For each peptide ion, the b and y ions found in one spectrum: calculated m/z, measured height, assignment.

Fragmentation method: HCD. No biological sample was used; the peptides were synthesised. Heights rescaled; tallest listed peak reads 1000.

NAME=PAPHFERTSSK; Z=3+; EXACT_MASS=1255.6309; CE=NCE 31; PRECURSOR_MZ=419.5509
Product m/z	rel. int.	label
147.113	59	y1
169.097	304	b2
202.108	12	b4^2
234.145	30	y2
289.666	12	y5^2
321.177	17	y3
354.188	5	y6^2
403.209	17	b4
422.225	17	y4
427.722	116	y7^2
496.251	910	y8^2
512.254	11	b9^2
544.778	1000	y9^2
555.770	8	b10^2
578.326	41	y5
580.296	181	y10^2
707.368	104	y6
854.437	435	y7
991.496	84	y8

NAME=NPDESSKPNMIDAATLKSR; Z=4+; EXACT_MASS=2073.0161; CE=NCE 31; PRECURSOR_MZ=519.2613
Product m/z	rel. int.	label
175.119	137	y1
195.627	78	y3^2
212.103	474	b2
252.169	163	y4^2
262.151	313	y2
302.692	396	y5^2
325.526	38	y9^3
327.130	60	b3
338.211	171	y6^2
369.206	26	y10^3
373.730	617	y7^2
379.669	20	b7^2
390.246	708	y3
431.243	771	y8^2
439.571	787	y12^3
456.173	61	b4
482.270	263	y13^3
487.785	679	y9^2
503.330	524	y4
540.291	895	y15^3
550.737	32	b10^2
553.305	311	y10^2
583.305	491	y16^3
604.378	564	y5
610.327	355	y11^2
621.647	819	y17^3
653.998	318	y18^3
658.853	1000	y12^2
664.793	62	b12^2
675.415	207	y6
722.901	58	y13^2
746.452	151	y7
758.332	46	b7
766.417	43	y14^2
809.933	106	y15^2
861.479	384	y8
874.454	33	y16^2
931.967	34	y17^2
974.563	52	y9
1105.603	23	y10

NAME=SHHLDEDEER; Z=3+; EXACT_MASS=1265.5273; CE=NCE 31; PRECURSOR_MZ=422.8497
Product m/z	rel. int.	label
175.119	844	y1
225.098	505	b2
274.619	77	y4^2
295.638	1000	b5^2
304.162	751	y2
362.157	982	b3
433.204	822	y3
475.241	73	b4
548.231	656	y4
590.268	326	b5
677.274	576	y5
792.301	382	y6

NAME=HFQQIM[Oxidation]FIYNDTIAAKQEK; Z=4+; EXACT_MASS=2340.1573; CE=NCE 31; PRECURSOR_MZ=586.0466
Product m/z	rel. int.	label
147.113	475	y1
271.130	120	b4^2
285.135	284	b2
327.672	172	b5^2
401.189	218	b6^2
404.214	64	y3
413.193	132	b3
502.275	111	y9^2
532.309	104	y4
541.252	1000	b4
559.296	247	y10^2
563.284	70	y14^3
603.346	247	y5
640.828	724	y11^2
654.336	540	b5
674.383	426	y6
689.344	69	b17^3
697.370	234	y12^2
735.373	53	y18^3
770.904	352	y13^2
801.371	316	b6
844.422	198	y14^2
948.440	160	b7
1003.542	88	y9
1117.585	141	y10
1280.648	151	y11

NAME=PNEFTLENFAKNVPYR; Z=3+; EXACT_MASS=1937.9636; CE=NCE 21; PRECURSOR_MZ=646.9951
Product m/z	rel. int.	label
212.103	394	b2
341.146	345	b3
435.235	214	y3
488.214	121	b4
497.777	38	y8^2
554.799	186	y9^2
619.320	302	y10^2
648.346	218	y5
675.862	207	y11^2
703.341	51	b12^2
726.386	708	y12^2
752.875	124	b13^2
776.441	127	y6
799.920	744	y13^2
864.441	1000	y14^2
921.463	740	y15^2

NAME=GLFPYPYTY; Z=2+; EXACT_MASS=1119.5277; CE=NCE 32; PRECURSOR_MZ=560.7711
Product m/z	rel. int.	label
171.113	188	b2
182.081	1000	y1
283.129	458	y2
318.181	162	b3
543.245	466	y4
578.297	87	b5
706.308	125	y5

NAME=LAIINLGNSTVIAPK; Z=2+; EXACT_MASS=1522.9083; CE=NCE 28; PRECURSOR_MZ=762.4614
Product m/z	rel. int.	label
147.113	151	y1
185.128	376	b2
244.166	456	y2
298.213	811	b3
315.203	439	y3
411.297	114	b4
428.287	98	y4
525.340	263	b5
527.355	40	y5
613.859	125	y12^2
628.403	39	y6
638.424	156	b6
670.401	33	y13^2
715.435	60	y7
829.478	163	y8
886.499	1000	y9
999.583	322	y10
1113.626	768	y11
1226.710	313	y12

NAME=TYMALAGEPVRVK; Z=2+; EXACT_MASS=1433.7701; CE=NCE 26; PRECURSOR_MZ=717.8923
Product m/z	rel. int.	label
147.113	115	y1
265.118	500	b2
396.159	261	b3
402.282	46	y3
467.196	371	b4
484.798	68	y9^2
520.317	97	y10^2
580.280	143	b5
585.837	397	y11^2
598.404	542	y5
651.317	113	b6
667.368	71	y12^2
708.339	122	b7
727.446	142	y6
784.468	1000	y7
837.381	70	b8
855.505	969	y8
968.589	487	y9
1039.626	415	y10
1170.666	208	y11
1288.672	89	b12

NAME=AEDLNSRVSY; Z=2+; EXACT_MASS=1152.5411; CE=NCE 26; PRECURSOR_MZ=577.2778
Product m/z	rel. int.	label
182.081	225	y1
201.087	518	b2
269.113	324	y2
316.114	601	b3
368.182	22	y3
393.691	37	b7^2
419.725	12	y7^2
429.198	58	b4
443.225	31	b8^2
477.238	22	y8^2
486.741	84	b9^2
524.283	71	y4
541.759	38	y9^2
543.241	35	b5
611.315	303	y5
630.273	11	b6
725.358	724	y6
786.374	135	b7
838.442	296	y7
885.442	297	b8
953.469	1000	y8
972.474	212	b9
1082.511	37	y9

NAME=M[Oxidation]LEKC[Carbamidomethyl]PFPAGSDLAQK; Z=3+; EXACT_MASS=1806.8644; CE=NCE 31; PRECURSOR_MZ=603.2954
Product m/z	rel. int.	label
147.113	233	y1
261.127	152	b2
339.651	62	b5^2
346.208	48	y3
388.177	207	b6^2
390.169	47	b3
443.735	497	y9^2
459.293	63	y4
461.712	80	b7^2
510.238	36	b8^2
518.264	42	b4
574.320	46	y5
645.811	42	y12^2
678.295	344	b5
718.373	332	y7
774.380	53	y14^2
789.410	275	y8
886.463	1000	y9
922.416	134	b7

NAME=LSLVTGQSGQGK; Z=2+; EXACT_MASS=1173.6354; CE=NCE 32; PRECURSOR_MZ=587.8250
Product m/z	rel. int.	label
147.113	12	y1
201.123	273	b2
204.134	69	y2
314.207	163	b3
332.193	33	y3
381.691	28	y8^2
389.214	83	y4
413.276	45	b4
431.225	13	y9^2
476.246	154	y5
487.767	8	y10^2
514.324	14	b5
604.305	41	y6
661.326	397	y7
762.374	1000	y8
861.442	372	y9
974.527	132	y10
1061.559	104	y11

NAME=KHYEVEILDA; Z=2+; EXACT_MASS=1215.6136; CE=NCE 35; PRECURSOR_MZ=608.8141
Product m/z	rel. int.	label
205.082	808	y2
266.161	270	b2
318.166	112	y3
329.171	42	b5^2
393.693	234	b6^2
429.224	128	b3
431.250	14	y4
450.235	163	b7^2
558.267	153	b4
564.290	17	b9^2
657.336	260	b5
786.378	1000	b6
899.462	825	b7
1012.546	106	b8
1127.573	27	b9

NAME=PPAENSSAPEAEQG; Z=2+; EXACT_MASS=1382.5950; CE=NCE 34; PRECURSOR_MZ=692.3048
Product m/z	rel. int.	label
195.113	23	b2
204.098	387	y2
266.150	108	b3
333.140	53	y3
395.193	247	b4
404.178	25	y4
509.235	128	b5
596.267	105	b6
630.273	129	y6
683.299	160	b7
754.337	1000	b8
851.389	22	b9
980.432	476	b10
1051.469	209	b11
1180.512	176	b12